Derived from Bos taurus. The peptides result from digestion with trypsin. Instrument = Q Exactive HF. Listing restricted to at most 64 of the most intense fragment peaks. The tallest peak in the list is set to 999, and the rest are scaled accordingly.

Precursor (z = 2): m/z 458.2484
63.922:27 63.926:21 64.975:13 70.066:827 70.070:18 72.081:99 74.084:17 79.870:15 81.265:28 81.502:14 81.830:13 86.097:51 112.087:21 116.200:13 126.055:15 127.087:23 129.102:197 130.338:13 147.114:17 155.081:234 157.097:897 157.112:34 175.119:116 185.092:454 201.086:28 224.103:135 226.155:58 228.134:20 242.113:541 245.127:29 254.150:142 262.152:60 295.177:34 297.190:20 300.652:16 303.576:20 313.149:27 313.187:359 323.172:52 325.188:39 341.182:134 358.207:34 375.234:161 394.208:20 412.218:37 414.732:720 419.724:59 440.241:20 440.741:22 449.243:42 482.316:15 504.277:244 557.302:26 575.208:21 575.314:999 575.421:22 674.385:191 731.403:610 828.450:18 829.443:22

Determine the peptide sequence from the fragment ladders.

The precursor at m/z 458.2484 with charge 2+ has a neutral mass of 914.482 Da.

y ions read from the C-terminal end; the starting point is water plus a proton (19.018):
y1 175.119: +156.101 = R
y2 262.152: +87.033 = S
y3 375.234: +113.082 = L/I
y4 504.277: +129.043 = E
y5 575.314: +71.037 = A
y6 674.385: +99.071 = V
y7 731.403: +57.018 = G
y8 828.450: +97.047 = P
Subtracting the last y ion from MH+: 87.04 = S

Series: b; read from: N-terminus; start: a proton (1.007):
b2 185.092: +184.085 = a gap that could be P + S
b3 242.113: +57.021 = G
b4 341.182: +99.069 = V
b5 412.218: +71.036 = A

SPGVAELSR matches; calculated mass 914.482 Da. Caveat: nothing in these steps tells L from I.

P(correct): 99%
Fragment ions: 70.066: imm(P), 72.081: imm(V), 86.097: imm(L/I), 112.087: imm(R-NH3), 127.087: PG-CO internal, 155.081: PG internal, 157.097: a2, 175.119: y1, 185.092: b2, 201.086: AE internal, 224.103: b3-H2O, 228.134: GVA internal, 242.113: b3, 245.127: y2-NH3, 254.150: PGV internal, 262.152: y2, 313.187: a4, 323.172: b4-H2O, 325.188: PGVA internal, 341.182: b4, 358.207: y3-NH3, 375.234: y3, 394.208: b5-H2O, 412.218: b5, 414.732: y8++, 449.243: p-H2O++, 504.277: y4, 557.302: y5-H2O, 575.314: y5, 674.385: y6, 731.403: y7, 828.450: y8